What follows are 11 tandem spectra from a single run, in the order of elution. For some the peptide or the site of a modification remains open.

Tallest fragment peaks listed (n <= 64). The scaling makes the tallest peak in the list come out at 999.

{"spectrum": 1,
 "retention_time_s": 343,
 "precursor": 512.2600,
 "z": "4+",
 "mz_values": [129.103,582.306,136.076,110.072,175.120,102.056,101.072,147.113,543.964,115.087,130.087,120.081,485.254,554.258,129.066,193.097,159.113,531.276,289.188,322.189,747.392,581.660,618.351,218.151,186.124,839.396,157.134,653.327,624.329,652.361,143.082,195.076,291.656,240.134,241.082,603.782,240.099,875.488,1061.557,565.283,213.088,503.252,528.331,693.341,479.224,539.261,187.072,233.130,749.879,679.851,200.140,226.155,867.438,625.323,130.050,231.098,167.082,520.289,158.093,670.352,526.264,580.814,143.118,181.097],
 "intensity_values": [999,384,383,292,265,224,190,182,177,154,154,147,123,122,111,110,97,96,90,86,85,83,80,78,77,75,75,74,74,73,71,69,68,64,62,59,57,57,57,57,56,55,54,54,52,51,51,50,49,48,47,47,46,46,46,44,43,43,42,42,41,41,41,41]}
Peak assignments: 129.103 -> y1-H2O+ | 102.056 -> a1+ | 101.072 -> imm(Q) | 147.113 -> y1+ | 130.087 -> y1-NH3+ | 554.258 -> b6-H2O+ | 531.276 -> y10++ | 289.188 -> y3+ | 747.392 -> y7+ | 618.351 -> y6+ | 218.151 -> y2+ | 653.327 -> b7-H2O+ | 624.329 -> y12++ | 241.082 -> b2-H2O+ | 875.488 -> y8+ | 1061.557 -> y10+ | 679.851 -> y13-NH3++ | 200.140 -> y2-H2O+ | 231.098 -> a2+ | 580.814 -> y11++
Peptide call: EEGKAGVQSVGEKESLEAAK (90%)
Modifications: none
Theoretical neutral mass: 2045.0277 Da
Precursor error: -8.2 ppm
Intensity explained: 41%
Measured neutral mass: 2045.011 Da

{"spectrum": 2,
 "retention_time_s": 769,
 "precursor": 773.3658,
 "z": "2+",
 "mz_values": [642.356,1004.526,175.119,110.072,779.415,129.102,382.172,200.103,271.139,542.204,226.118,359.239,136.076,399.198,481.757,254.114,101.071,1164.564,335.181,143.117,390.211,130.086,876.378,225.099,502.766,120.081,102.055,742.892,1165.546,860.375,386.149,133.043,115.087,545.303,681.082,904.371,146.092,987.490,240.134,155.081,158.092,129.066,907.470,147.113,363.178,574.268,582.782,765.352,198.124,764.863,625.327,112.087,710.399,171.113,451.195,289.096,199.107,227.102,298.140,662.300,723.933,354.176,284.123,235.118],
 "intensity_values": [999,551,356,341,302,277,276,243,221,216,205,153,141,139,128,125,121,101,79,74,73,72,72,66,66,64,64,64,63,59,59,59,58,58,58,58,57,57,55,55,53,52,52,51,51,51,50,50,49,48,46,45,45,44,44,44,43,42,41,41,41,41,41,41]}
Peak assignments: 642.356 -> y6+ | 1004.526 -> y9+ | 175.119 -> y1+ | 110.072 -> imm(H) | 779.415 -> y7+ | 382.172 -> b4+ | 200.103 -> int AQ | 271.139 -> int AAQ | 542.204 -> b5+ | 226.118 -> a3+ | 359.239 -> y3+ | 254.114 -> b3+ | 101.071 -> imm(Q) | 1164.564 -> y10+ | 390.211 -> y7++ | 876.378 -> a8+ | 502.766 -> y9++ | 102.055 -> imm(E) | 386.149 -> int QC(cam)P | 133.043 -> imm(C(cam)) | 545.303 -> y5+ | 904.371 -> b8+ | 155.081 -> a2+ | 158.092 -> y1-NH3+ | 907.470 -> y8+ | 363.178 -> int PQH | 574.268 -> y10-NH3++ | 582.782 -> y10++ | 625.327 -> y6-NH3+ | 112.087 -> imm(R-NH3) | 289.096 -> int QC(cam) | 354.176 -> a4+ | 284.123 -> int PGE | 235.118 -> int HP
Peptide call: (pyro)-QAAQC(cam)PQHPGEALR (99%)
Modifications: cyclisation to pyroglutamate on the N-terminus and carbamidomethylation on C5
Theoretical neutral mass: 1544.7154 Da
Precursor error: +1.1 ppm
Intensity explained: 72%
Measured neutral mass: 1544.717 Da

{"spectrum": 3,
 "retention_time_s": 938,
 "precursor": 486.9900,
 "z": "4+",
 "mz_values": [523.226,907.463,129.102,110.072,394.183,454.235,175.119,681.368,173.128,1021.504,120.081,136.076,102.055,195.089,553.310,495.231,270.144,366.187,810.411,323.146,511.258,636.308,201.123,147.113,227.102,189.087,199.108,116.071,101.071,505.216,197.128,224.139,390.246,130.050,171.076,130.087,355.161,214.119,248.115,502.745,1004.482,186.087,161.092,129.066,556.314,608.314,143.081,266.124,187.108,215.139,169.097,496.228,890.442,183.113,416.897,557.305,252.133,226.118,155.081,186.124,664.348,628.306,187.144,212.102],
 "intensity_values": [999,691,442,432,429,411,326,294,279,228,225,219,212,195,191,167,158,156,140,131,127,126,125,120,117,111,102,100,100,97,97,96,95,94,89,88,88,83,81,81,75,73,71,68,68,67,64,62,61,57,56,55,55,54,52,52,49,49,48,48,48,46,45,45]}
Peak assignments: 523.226 -> b6+ | 907.463 -> y7+ | 110.072 -> imm(H) | 394.183 -> b5+ | 454.235 -> y7++ | 175.119 -> y1+ | 681.368 -> y5+ | 173.128 -> int IS-CO | 1021.504 -> y8+ | 136.076 -> imm(Y) | 102.055 -> imm(E) | 195.089 -> b2+ | 553.310 -> y4+ | 495.231 -> a6+ | 366.187 -> a5+ | 810.411 -> y6+ | 323.146 -> b4+ | 511.258 -> y8++ | 636.308 -> b7+ | 201.123 -> int IS | 227.102 -> int PE | 189.087 -> int ST | 199.108 -> int PE-CO | 101.071 -> imm(Q) | 505.216 -> b6-H2O+ | 390.246 -> y3+ | 171.076 -> int ST-H2O | 355.161 -> int PEQ | 214.119 -> int VN | 248.115 -> b3-H2O+ | 502.745 -> y8-NH3++ | 1004.482 -> y8-NH3+ | 186.087 -> int GAG | 161.092 -> int ST-CO | 129.066 -> int GA | 608.314 -> a7+ | 266.124 -> b3+ | 890.442 -> y7-NH3+ | 183.113 -> int IS-H2O | 186.124 -> int VN-CO | 664.348 -> y5-NH3+ | 212.102 -> int NP
Peptide call: HGAGAEISTVNPEQYSKR picked at isotope +1 (85%)
Modifications: none
Theoretical neutral mass: 1942.9497 Da
Intensity explained: 78%
Measured neutral mass: 1943.931 Da (M+1 peak)

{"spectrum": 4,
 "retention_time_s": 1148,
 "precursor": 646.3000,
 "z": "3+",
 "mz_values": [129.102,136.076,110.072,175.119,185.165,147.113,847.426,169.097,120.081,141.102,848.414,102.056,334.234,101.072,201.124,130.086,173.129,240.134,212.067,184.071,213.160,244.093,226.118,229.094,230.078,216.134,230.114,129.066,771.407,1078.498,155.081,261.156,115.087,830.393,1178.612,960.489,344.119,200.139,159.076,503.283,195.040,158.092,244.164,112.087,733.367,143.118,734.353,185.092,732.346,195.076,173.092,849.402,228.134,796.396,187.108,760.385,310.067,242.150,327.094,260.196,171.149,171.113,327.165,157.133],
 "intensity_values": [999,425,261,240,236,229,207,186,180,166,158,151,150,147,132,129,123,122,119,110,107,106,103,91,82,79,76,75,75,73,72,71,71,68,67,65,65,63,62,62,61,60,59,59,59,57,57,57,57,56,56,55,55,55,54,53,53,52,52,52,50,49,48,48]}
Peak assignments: 129.102 -> y1-H2O+ | 136.076 -> imm(Y) | 147.113 -> y1+ | 847.426 -> y7+ | 102.056 -> imm(E) | 101.072 -> imm(Q) | 130.086 -> y1-NH3+ | 212.067 -> b2-NH3+ | 229.094 -> b2+ | 261.156 -> y2+ | 830.393 -> y7-NH3+ | 344.119 -> b3+ | 732.346 -> y12-NH3++ | 760.385 -> y6+ | 327.094 -> b3-NH3+
Peptide call: NNDLQDNYLSEQNKNK (90%)
Modifications: none
Theoretical neutral mass: 1935.8922 Da
Precursor error: -7.3 ppm
Intensity explained: 39%
Measured neutral mass: 1935.878 Da

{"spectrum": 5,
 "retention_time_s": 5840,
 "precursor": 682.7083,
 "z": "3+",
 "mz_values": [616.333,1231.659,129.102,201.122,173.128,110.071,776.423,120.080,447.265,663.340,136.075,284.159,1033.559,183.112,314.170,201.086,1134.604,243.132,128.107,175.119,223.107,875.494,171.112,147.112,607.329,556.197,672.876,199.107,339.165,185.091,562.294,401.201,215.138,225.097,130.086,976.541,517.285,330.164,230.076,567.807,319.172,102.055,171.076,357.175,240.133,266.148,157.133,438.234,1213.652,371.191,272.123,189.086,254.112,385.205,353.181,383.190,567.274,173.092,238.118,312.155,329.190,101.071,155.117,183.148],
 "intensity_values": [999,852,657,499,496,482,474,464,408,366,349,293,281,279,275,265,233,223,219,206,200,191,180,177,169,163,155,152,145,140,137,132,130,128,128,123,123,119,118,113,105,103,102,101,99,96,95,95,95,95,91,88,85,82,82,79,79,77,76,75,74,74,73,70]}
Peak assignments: 616.333 -> y12++ | 1231.659 -> y12+ | 201.122 -> b2+ | 173.128 -> a2+ | 776.423 -> y7+ | 447.265 -> y4+ | 663.340 -> y6+ | 284.159 -> b3-H2O+ | 1033.559 -> y10+ | 183.112 -> b2-H2O+ | 314.170 -> int LEA | 201.086 -> int EA | 1134.604 -> y11+ | 243.132 -> int LE | 175.119 -> y1+ | 875.494 -> y8+ | 171.112 -> int PT-CO | 607.329 -> y12-H2O++ | 672.876 -> y13++ | 199.107 -> int PT | 562.294 -> y5+ | 401.201 -> int SLEA | 215.138 -> int LT | 976.541 -> y9+ | 517.285 -> y10++ | 330.164 -> int SLE | 567.807 -> y11++ | 319.172 -> y3+ | 102.055 -> imm(E) | 171.076 -> int TS-H2O | 357.175 -> int PTGT | 1213.652 -> y12-H2O+ | 371.191 -> b4-H2O+ | 189.086 -> int TS | 173.092 -> int EA-CO | 312.155 -> int SLE-H2O
Peptide call: VTTSLEALPTGTVLTDKSGR (99%)
Modifications: none
Theoretical neutral mass: 2045.1004 Da
Precursor error: +1.3 ppm
Intensity explained: 65%
Measured neutral mass: 2045.103 Da

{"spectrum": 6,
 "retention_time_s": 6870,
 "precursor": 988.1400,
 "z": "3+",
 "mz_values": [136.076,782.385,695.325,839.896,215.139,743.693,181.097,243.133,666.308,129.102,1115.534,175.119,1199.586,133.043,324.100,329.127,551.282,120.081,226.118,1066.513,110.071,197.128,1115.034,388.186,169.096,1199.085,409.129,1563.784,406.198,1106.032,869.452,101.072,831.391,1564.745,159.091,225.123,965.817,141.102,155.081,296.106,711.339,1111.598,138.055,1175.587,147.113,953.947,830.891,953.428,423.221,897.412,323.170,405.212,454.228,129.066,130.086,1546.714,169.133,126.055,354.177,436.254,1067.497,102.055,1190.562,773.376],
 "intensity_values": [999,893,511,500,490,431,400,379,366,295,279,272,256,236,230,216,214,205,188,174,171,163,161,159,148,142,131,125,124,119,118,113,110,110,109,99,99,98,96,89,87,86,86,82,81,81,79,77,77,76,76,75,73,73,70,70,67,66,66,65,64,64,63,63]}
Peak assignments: 136.076 -> imm(Y) | 782.385 -> y13++ | 695.325 -> y5+ | 839.896 -> y14++ | 215.139 -> a2+ | 243.133 -> b2+ | 666.308 -> int PPQIDN(deam) | 1115.534 -> y19++ 13C | 175.119 -> y1+ | 1199.586 -> y21++ 13C | 133.043 -> imm(C(cam)) | 324.100 -> int YC(cam) | 329.127 -> int C(cam)PA | 551.282 -> int PPQID | 226.118 -> int PQ | 1066.513 -> y18++ | 110.071 -> imm(H) | 1115.034 -> y19++ | 388.186 -> b3-H2O+ | 169.096 -> int PA | 1199.085 -> y21++ | 1563.784 -> y13+ | 406.198 -> b3+ | 1106.032 -> y19-H2O++ | 101.072 -> imm(Q) | 831.391 -> y14-NH3++ | 225.123 -> b2-H2O+ | 141.102 -> int PA-CO | 296.106 -> int YC(cam)-CO | 953.947 -> y16++ | 830.891 -> y14-H2O++ | 897.412 -> y15++ | 323.170 -> int PPQ | 454.228 -> int PQID | 1546.714 -> y13-NH3+ | 436.254 -> int PPQI | 102.055 -> a1+ | 1190.562 -> y21-NH3++ | 773.376 -> y13-H2O++
Peptide call: EIYC(cam)PAPPQIDN(deam)GIIQGERDHYGYR (90%)
Modifications: carbamidomethylation on C4 and deamidation on N12
Theoretical neutral mass: 2961.3716 Da
Precursor error: +9.0 ppm
Intensity explained: 73%
Measured neutral mass: 2961.398 Da

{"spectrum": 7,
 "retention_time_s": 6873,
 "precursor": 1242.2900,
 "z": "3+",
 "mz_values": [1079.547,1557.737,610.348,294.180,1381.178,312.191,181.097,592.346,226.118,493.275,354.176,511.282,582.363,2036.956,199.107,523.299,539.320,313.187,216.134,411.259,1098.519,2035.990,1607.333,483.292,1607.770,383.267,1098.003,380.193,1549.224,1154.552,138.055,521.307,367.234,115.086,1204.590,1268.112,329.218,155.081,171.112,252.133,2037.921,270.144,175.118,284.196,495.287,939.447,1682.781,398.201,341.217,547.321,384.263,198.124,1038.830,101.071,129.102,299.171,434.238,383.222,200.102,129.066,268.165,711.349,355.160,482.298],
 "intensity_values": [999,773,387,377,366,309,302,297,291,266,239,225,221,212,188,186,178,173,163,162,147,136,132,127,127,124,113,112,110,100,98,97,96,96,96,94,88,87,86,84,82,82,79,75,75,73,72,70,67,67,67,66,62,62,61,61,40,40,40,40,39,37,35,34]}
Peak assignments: 1079.547 -> y11+ | 1557.737 -> y31++ | 610.348 -> b7+ | 294.180 -> int PTL-H2O | 1381.178 -> y28++ | 312.191 -> int PTL | 181.097 -> int PT-H2O | 592.346 -> b7-H2O+ | 226.118 -> int PQ | 493.275 -> b6-H2O+ | 354.176 -> int PQQ | 511.282 -> b6+ | 199.107 -> int PT | 523.299 -> y5+ | 411.259 -> int PTLV | 483.292 -> a6+ | 1098.003 -> y23++ | 380.193 -> b5-H2O+ | 1549.224 -> y31-NH3++ | 1154.552 -> y24++ | 1268.112 -> y26++ | 155.081 -> int PG | 171.112 -> int PT-CO | 252.133 -> int PPG | 270.144 -> int APT | 175.118 -> y1+ | 398.201 -> b5+ | 341.217 -> int QVL | 198.124 -> int PQ-CO | 101.071 -> a2+ | 200.102 -> b3+ | 129.066 -> b2+ | 711.349 -> y14++ | 355.160 -> int QPE
Peptide call: GAAPTLVPQQPEQVLSSGSPAASEARDPGVSESPPPGR picked at isotope +1 (85%)
Modifications: none
Theoretical neutral mass: 3722.8500 Da
Intensity explained: 69%
Measured neutral mass: 3723.848 Da (M+1 peak)

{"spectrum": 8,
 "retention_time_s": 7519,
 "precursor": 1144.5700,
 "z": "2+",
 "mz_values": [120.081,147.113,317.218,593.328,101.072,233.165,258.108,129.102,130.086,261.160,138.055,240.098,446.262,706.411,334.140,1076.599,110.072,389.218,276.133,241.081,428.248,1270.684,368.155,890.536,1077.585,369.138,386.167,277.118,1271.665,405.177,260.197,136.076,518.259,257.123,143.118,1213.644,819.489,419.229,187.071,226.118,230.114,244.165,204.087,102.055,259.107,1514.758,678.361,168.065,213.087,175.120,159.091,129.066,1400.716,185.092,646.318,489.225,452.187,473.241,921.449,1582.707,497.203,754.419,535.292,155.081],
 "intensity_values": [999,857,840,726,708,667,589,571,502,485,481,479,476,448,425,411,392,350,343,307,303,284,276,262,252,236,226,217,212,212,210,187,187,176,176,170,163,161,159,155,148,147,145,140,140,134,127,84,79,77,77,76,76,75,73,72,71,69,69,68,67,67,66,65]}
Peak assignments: 120.081 -> imm(F) | 147.113 -> y1+ | 317.218 -> y3+ | 593.328 -> y5+ | 101.072 -> imm(Q) | 233.165 -> a2+ | 258.108 -> int QE | 129.102 -> y1-H2O+ | 130.086 -> y1-NH3+ | 261.160 -> b2+ | 240.098 -> int QE-H2O | 446.262 -> y4+ | 706.411 -> y6+ | 334.140 -> int FEG | 1076.599 -> y10+ | 110.072 -> imm(H) | 389.218 -> b3+ | 276.133 -> int FQ | 428.248 -> y4-H2O+ | 1270.684 -> y12+ | 368.155 -> int QEQ-H2O | 890.536 -> y8+ | 386.167 -> int QEQ | 277.118 -> int FE | 405.177 -> int FQE | 260.197 -> y2+ | 518.259 -> b4+ | 257.123 -> int QQ | 1213.644 -> y11+ | 819.489 -> y7+ | 187.071 -> int EG | 230.114 -> int QE-CO | 102.055 -> imm(E) | 259.107 -> int FE-H2O | 1514.758 -> y14+ | 646.318 -> b5+ | 1582.707 -> b14+
Peptide call: LFQEQQN(deam)EGHGEALLFEGIK (55%); else LFQEQQNEGHGEALLFEGIK picked at isotope +1 (25%); else LFQEQQ(deam)NEGHGEALLFEGIK (10%)
Measured neutral mass: 2287.125 Da

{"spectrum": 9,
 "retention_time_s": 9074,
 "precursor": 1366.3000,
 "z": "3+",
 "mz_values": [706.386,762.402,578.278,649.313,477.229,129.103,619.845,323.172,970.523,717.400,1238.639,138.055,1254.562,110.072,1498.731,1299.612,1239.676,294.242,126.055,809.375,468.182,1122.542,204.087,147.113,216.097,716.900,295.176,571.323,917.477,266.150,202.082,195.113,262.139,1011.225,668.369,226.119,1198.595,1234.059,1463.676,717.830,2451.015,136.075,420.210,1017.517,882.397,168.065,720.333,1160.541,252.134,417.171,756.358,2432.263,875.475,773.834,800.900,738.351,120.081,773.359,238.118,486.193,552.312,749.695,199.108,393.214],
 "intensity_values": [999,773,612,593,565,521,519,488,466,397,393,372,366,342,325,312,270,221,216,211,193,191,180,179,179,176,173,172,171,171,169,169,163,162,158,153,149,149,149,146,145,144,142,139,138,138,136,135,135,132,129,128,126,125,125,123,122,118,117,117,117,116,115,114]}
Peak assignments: 762.402 -> y8+ | 578.278 -> y6+ | 649.313 -> y7+ | 477.229 -> y5+ | 129.103 -> y1-H2O+ | 1238.639 -> y12+ | 1254.562 -> b12+ | 110.072 -> imm(H) | 1498.731 -> y14+ | 809.375 -> b16-NH3++ | 147.113 -> y1+ | 216.097 -> int GSA | 202.082 -> b2+ | 262.139 -> y2+ | 1234.059 -> b23-H2O++ | 136.075 -> imm(Y) | 420.210 -> y4+ | 882.397 -> b17++ | 417.171 -> b4+ | 875.475 -> y9+ | 773.834 -> b15-NH3++ | 120.081 -> imm(F) | 773.359 -> b15-H2O++ | 486.193 -> b5-H2O+
Peptide call: SNNTSKPSHSVDAHTAEVN(deam)C(cam)LSFNPYSEFILATGSADK (50%); else SNNTSKPSHSVDAHTAEVNC(cam)LSFN(deam)PYSEFILATGSADK (35%)
Measured neutral mass: 4095.878 Da

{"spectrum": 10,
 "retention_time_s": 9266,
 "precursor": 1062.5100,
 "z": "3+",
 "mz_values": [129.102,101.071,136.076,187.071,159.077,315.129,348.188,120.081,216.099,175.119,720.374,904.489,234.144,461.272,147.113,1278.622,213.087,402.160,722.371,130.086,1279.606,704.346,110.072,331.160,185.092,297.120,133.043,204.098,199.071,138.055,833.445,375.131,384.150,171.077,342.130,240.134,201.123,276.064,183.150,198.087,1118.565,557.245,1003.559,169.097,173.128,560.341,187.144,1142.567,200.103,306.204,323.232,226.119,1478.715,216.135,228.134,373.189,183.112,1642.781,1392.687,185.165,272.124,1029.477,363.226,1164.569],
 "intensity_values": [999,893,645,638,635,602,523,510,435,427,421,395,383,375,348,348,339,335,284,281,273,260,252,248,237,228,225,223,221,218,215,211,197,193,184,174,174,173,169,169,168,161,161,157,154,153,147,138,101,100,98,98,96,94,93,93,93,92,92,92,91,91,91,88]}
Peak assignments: 129.102 -> y1-H2O+ | 101.071 -> imm(Q) | 136.076 -> imm(Y) | 187.071 -> b2+ | 159.077 -> a2+ | 315.129 -> b3+ | 348.188 -> y3+ | 216.099 -> int QS | 720.374 -> y6+ | 904.489 -> y8+ | 234.144 -> y2+ | 461.272 -> y4+ | 147.113 -> y1+ | 1278.622 -> y11+ | 213.087 -> int PD | 402.160 -> b4+ | 130.086 -> y1-NH3+ | 331.160 -> y3-NH3+ | 185.092 -> int SP | 297.120 -> b3-H2O+ | 133.043 -> imm(C(cam)) | 833.445 -> y7+ | 375.131 -> int VC(cam)D | 384.150 -> b4-H2O+ | 342.130 -> int PDE | 201.123 -> int TV | 276.064 -> int C(cam)D | 198.087 -> int QS-H2O | 1003.559 -> y9+ | 173.128 -> int TV-CO | 560.341 -> y5+ | 200.103 -> int AQ | 1478.715 -> y13+ | 216.135 -> y2-H2O+ | 228.134 -> int IN | 373.189 -> int LC(cam)V | 183.112 -> int TV-H2O
Peptide call: DAQSPDESKTNEKLYTVC(cam)DVALC(cam)VINSK picked at isotope +1 (85%); else DAQSPDESKTN(deam)EKLYTVC(cam)DVALC(cam)VINSK (5%)
Modifications: carbamidomethylation on C18 and carbamidomethylation on C23
Theoretical neutral mass: 3183.5064 Da
Intensity explained: 71%
Measured neutral mass: 3184.508 Da (M+1 peak)

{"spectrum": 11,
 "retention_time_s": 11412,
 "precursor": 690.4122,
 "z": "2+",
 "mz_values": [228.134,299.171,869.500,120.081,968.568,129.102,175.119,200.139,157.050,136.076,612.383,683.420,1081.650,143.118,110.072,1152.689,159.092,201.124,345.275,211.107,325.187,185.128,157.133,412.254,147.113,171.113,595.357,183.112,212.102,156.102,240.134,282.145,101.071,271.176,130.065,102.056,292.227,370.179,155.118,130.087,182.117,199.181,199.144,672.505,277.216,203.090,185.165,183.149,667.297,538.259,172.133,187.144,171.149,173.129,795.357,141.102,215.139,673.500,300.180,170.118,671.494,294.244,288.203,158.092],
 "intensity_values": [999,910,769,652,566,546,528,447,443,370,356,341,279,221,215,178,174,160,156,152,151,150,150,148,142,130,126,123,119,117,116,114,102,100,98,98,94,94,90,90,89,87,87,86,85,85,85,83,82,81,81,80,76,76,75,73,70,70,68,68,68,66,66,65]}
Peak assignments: 228.134 -> b2+ | 299.171 -> b3+ | 869.500 -> y7+ | 968.568 -> y8+ | 175.119 -> y1+ | 200.139 -> a2+ | 612.383 -> y5+ | 683.420 -> y6+ | 1081.650 -> y9+ | 1152.689 -> y10+ | 159.092 -> imm(W) | 211.107 -> b2-NH3+ | 325.187 -> int PNL | 185.128 -> int LA | 157.133 -> int LA-CO | 412.254 -> b4+ | 595.357 -> y5-NH3+ | 212.102 -> int PN | 282.145 -> b3-NH3+ | 271.176 -> a3+ | 288.203 -> y2+ | 158.092 -> y1-NH3+
Peptide call: NLAIVWAPNLLR (90%); else NLALVWAPNLLR (10%)
Modifications: none
Theoretical neutral mass: 1378.8085 Da
Precursor error: +1.0 ppm
Intensity explained: 54%
Measured neutral mass: 1378.810 Da

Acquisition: Organism of origin: Homo sapiens. Recorded for this sample: material: peripheral blood mononuclear cells; treatment: inflammatory stimulation; extract: nuclear proteins; method: Q Exactive LC-MS/MS. Proteins were proteolysed with trypsin. Fragmentation used: HCD.